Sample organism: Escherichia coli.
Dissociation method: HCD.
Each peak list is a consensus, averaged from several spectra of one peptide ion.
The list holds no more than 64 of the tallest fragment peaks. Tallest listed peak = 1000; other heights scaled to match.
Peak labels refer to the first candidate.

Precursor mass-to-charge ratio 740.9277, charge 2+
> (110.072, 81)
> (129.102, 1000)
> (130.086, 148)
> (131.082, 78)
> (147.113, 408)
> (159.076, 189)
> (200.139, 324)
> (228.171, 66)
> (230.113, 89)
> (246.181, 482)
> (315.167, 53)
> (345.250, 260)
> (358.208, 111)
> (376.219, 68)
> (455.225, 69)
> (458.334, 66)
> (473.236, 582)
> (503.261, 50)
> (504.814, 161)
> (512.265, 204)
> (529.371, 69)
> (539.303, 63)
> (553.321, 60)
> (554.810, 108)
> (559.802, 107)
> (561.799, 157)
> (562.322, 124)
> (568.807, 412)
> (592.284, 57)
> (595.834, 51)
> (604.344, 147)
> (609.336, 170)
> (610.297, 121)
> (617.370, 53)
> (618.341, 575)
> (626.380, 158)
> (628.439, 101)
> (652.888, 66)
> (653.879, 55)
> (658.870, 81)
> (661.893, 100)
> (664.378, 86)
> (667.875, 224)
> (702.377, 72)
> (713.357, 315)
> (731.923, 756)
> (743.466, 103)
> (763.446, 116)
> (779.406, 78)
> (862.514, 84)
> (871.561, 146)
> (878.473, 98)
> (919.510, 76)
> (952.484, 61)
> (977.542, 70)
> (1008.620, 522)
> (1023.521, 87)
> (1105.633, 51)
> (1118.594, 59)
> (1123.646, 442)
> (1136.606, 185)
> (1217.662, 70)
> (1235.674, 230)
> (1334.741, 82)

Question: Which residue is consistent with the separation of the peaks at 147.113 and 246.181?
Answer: The two peaks differ by 99.068; this matches valine (V), residue mass 99.068.

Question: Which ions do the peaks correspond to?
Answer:
mz,ion
147.113,y1 +K
246.181,y2 +V
345.250,y3 +V
458.334,y4 +I
529.371,y5 +A
628.439,y6 +V
743.466,y7 +D
871.561,y8 +K
1008.620,y9 +H
504.814,y9(2+)
1123.646,y10 +N[+0.9840]
562.322,y10(2+)
626.380,y11(2+) +K
661.893,y12(2+) +A
159.076,b2 +SA
230.113,b3 +A
358.208,b4 +K
473.236,b5 +N[+0.9840]
610.297,b6 +H
952.484,b9 +KDV
1023.521,b10 +A
512.265,b10(2+)
1136.606,b11 +I
568.807,b11(2+)
1235.674,b12 +V
618.341,b12(2+)
1334.741,b13 +V
667.875,b13(2+)
129.102,y1-H2O
130.086,y1-NH3
228.171,y2-H2O
1105.633,y10-H2O
553.321,y10-H2O(2+)
617.370,y11-H2O(2+)
652.888,y12-H2O(2+)
455.225,b5-H2O
592.284,b6-H2O
503.261,b10-H2O(2+)
1118.594,b11-H2O
559.802,b11-H2O(2+)
1217.662,b12-H2O
609.336,b12-H2O(2+)
658.870,b13-H2O(2+)
131.082,a2
731.923,parent-H2O(2+)
200.139,internal AK
315.167,internal AKN[+0.9840]
110.072,imm(H)

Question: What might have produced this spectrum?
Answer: SAAKN[+0.9840]HKDVAIVVK [confident]

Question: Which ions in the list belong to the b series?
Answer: b2, b3, b4, b5, b6, b9, b10, b11, b12 and b13.

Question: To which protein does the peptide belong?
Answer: Bifunctional purine biosynthesis protein PurH (purH, P15639), residues 136 to 149.